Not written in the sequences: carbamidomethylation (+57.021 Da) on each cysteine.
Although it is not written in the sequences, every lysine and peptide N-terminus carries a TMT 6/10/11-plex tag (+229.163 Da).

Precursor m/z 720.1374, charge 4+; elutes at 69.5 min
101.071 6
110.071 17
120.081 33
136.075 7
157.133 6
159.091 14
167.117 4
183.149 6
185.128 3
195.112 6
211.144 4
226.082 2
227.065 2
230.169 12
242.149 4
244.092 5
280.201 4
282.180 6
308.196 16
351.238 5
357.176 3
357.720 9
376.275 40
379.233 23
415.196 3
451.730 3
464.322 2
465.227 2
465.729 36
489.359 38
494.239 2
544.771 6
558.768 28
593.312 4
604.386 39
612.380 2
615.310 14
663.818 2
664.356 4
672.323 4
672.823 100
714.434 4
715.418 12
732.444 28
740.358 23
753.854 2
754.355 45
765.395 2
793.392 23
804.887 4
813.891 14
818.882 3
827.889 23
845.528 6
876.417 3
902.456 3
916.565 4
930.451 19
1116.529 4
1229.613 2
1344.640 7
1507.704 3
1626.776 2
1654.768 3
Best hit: FSEAEHWLDYFPPLAIQDLK (99%)
Modifications: only the fixed ones; Monoisotopic mass: 2876.5155 Da; Mass error: +1.7 ppm; Backbone bonds with an ion: 15 of 19; Source protein: Leucine--tRNA ligase, cytoplasmic (LARS1, Q9P2J5); Stretches of unproven order: F1-E3, A4-E5, P13-L14
Peak identities:
- 101.071: imm Q
- 110.071: imm H
- 120.081: imm F
- 136.075: imm Y
- 157.133: int LA-CO
- 159.091: imm W
- 167.117: int PP-CO
- 183.149: int PL-CO
- 185.128: int LA
- 195.112: int PP
- 211.144: int PL
- 230.169: intact tag
- 242.149: int IQ
- 244.092: int QD
- 282.180: int PLA
- 308.196: int PPL
- 357.176: int IQD
- 357.720: y4-H2O++
- 376.275: y1
- 379.233: int PPLA
- 415.196: int WLD
- 465.729: b6++
- 489.359: y2
- 558.768: b7++
- 593.312: b3
- 604.386: y3
- 612.380: y9++
- 615.310: b8++
- 663.818: b9-H2O++
- 672.823: b9++
- 714.434: y4-H2O
- 715.418: y4-NH3
- 732.444: y4
- 754.355: b10++
- 765.395: a5
- 793.392: b5
- 818.882: b11-H2O++
- 827.889: b11++
- 845.528: y5
- 876.417: b12++
- 902.456: a6
- 916.565: y6
- 930.451: b6
- 1116.529: b7
- 1229.613: b8
- 1344.640: b9
- 1507.704: b10
- 1626.776: a11
- 1654.768: b11

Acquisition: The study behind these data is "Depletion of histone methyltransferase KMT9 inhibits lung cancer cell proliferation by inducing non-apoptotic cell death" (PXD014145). The sample was taken from Homo sapiens. Peptides were generated by digestion with trypsin. Setup: Q Exactive, HCD.